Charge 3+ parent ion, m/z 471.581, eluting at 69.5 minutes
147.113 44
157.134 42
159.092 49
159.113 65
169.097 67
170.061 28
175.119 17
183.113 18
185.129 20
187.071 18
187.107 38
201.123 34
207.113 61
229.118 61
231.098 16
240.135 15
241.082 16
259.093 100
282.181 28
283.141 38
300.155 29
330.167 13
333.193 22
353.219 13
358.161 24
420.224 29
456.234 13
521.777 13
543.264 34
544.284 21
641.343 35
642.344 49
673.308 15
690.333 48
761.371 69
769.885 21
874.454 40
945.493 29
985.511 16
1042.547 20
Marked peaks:
761.371  y7
229.118  b2
690.333  y6
874.454  y8
543.264  y5
201.123  a2
945.493  y9
300.155  b3
282.181  internal PAL
1042.547  y10
175.119  y1
673.308  y6-NH3
240.135  internal AAP
456.234  y4
353.219  internal APAL
521.777  y10²⁺
Peptide: LDAAPALAFSGHSR
Est. probability: 99%
Runners-up: n/a
Formula: C62H97N19O19
Theoretical neutral mass: 1411.7208 Da
Intensity explained: 36%
Cleavages seen: 10 of 13
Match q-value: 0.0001
Precursor neutral mass: 1411.721 Da
Stretches of unproven order: L1-D2, G11-S13

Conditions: The sample was taken from Bombyx mori. Experimental condition: material: whole animal; time: egg, freshly laid (white); stage: egg. Proteins were proteolysed with trypsin. Fragmentation by HCD; spectra measured on Orbitrap Exploris 480.